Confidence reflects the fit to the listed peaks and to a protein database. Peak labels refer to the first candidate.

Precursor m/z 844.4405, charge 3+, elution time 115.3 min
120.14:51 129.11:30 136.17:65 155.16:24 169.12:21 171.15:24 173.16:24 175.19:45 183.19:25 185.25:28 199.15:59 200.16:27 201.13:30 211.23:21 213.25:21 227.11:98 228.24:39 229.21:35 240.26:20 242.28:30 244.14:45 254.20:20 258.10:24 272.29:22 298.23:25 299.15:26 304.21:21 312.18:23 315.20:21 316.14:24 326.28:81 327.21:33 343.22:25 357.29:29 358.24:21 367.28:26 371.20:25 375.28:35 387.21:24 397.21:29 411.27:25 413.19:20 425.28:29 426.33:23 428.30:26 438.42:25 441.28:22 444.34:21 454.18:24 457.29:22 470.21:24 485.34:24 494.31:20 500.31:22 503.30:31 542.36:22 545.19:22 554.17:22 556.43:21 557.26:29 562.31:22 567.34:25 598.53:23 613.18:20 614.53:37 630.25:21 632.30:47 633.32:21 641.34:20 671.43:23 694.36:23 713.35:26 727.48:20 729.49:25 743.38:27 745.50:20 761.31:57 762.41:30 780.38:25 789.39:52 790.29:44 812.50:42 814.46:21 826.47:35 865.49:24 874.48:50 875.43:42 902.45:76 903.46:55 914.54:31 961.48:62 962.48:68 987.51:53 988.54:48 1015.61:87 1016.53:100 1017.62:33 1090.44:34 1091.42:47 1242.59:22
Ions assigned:
129.11	b2+
136.17	Imm-Y
175.19	y1+
244.14	b3+
258.10	y2-H2O+
343.22	b4+
438.42	b8++
470.21	y4-NH3+
500.31	b5+
671.43	y12++
694.36	b7-H2O+
713.35	y6-NH3+
745.50	b14++
914.54	y8+
962.48	b9+
1016.53	y18++
Interpretation: GADVR[Deamidated]IVYSPMDALKLAQDNPTR (65%); else GADVRIVYSPMDALKLAQDNPTR with an M+1 precursor (20%)
The extra dalton could be deamidation or an isotope peak.

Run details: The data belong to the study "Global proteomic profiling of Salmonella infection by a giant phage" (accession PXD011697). The sample derives from Salmonella phage SPN3US. Conditions of this sample: material: cells; medium: M9CA medium with glucose. Proteolytic enzyme: trypsin. Instrument for these spectra: Orbitrap Fusion Lumos. MS2 resolution: low (0.5 m/z tolerance).